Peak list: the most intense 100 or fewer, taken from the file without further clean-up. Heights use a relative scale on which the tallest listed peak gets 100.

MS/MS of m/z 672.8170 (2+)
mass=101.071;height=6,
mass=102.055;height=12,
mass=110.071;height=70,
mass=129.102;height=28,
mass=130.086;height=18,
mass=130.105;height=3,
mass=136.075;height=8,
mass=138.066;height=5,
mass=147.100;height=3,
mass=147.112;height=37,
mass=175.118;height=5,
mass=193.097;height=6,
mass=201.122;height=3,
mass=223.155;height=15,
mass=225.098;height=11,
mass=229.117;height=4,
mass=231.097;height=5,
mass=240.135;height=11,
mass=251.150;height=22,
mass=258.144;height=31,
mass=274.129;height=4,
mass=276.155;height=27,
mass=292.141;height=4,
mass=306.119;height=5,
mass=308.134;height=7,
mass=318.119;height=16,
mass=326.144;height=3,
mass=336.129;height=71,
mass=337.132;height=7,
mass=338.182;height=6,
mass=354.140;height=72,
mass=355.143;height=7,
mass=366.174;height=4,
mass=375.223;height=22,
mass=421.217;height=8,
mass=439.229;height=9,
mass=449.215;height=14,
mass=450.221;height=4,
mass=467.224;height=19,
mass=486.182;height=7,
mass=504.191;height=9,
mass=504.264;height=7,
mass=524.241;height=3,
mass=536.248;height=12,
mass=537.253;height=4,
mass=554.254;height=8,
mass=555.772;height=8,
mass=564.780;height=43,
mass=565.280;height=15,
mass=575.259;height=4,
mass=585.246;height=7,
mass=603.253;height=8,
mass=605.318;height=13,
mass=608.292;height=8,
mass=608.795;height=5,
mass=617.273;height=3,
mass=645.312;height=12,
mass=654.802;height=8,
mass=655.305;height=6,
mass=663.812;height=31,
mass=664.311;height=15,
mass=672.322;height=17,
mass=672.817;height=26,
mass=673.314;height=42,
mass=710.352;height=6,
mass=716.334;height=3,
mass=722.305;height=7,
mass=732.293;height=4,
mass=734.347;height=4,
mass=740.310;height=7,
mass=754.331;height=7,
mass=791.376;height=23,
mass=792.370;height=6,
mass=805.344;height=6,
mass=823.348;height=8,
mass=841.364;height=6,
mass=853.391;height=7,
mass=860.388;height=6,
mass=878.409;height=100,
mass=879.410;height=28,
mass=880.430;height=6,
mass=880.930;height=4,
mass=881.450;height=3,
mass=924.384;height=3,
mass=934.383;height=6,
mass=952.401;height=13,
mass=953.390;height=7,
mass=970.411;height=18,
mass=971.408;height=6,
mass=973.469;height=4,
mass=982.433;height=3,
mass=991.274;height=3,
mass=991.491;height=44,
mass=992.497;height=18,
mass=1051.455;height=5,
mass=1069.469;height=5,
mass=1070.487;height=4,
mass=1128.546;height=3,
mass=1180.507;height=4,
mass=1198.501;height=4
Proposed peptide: ESHLSGETEVEK (prob. 99%)
Mods: none | Molecular formula: C55H89N15O24 | Theoretical neutral mass: 1343.6205 Da | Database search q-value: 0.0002 | Neutral mass: 1343.619 Da | Stretches of unproven order: none
Peak assignments:
878.409	y8
354.140	b3
336.129	b3-H2O
110.071	imm H
991.491	y9
564.780	y10++
673.314	parent++ isotope
147.112	y1
258.144	y2-H2O
663.812	parent-H2O++
129.102	y1-H2O
879.410	y8 isotope
276.155	y2
672.817	parent++
791.376	y7
251.150	internal-HL
375.223	y3
467.224	b4
130.086	y1-NH3
970.411	b9
992.497	y9 isotope
223.155	internal-HL-CO
565.280	y10++ isotope
664.311	parent-H2O++ isotope
449.215	b4-H2O
952.401	b9-H2O
605.318	y5
536.248	b5-H2O
102.055	a1
225.098	internal-SH
439.229	a4
555.772	y10-H2O++
608.292	y11++
823.348	b8-H2O
554.254	b5
740.310	b7
504.264	y4
355.143	b3 isotope
722.305	b7-H2O
337.132	b3-H2O isotope
860.388	y8-H2O
338.182	internal-SHL
841.364	b8
971.408	b9 isotope
231.097	internal-ET
1069.469	b10
608.795	y11++ isotope
1051.455	b10-H2O
229.117	internal-EV
734.347	y6
537.253	b5-H2O isotope
1180.507	b11-H2O
450.221	b4-H2O isotope
973.469	y9-H2O
201.122	internal-LS
1128.546	y10
326.144	a3
716.334	y6-H2O
130.105	y1-H2O isotope

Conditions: Digested with trypsin. Run on Q Exactive HF.